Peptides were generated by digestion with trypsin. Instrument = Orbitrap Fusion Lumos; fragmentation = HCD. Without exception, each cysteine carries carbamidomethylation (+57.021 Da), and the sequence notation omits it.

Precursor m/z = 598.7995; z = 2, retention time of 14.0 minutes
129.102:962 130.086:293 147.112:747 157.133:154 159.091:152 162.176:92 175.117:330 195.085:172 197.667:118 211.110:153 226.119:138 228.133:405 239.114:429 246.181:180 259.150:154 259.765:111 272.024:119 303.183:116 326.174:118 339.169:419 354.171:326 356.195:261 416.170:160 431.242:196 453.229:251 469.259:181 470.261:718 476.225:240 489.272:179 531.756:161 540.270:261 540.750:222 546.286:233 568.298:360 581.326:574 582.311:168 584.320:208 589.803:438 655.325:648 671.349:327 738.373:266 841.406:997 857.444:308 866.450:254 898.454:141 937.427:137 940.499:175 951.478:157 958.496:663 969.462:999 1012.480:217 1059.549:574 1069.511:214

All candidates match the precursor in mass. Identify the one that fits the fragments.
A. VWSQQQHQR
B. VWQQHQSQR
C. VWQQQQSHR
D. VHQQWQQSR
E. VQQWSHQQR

Answer: E

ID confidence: high
Assigned peaks:
175.117	y1
303.183	y2
431.242	y3
568.298	y4
655.325	y5
841.406	y6
969.462	y7
228.133	b2
356.195	b3
476.225	y7-H2O^2
540.270	y8-H2O^2
540.750	y8-NH3^2
211.110	b2-NH3
339.169	b3-NH3
589.803	prec-H2O^2
159.091	Imm-W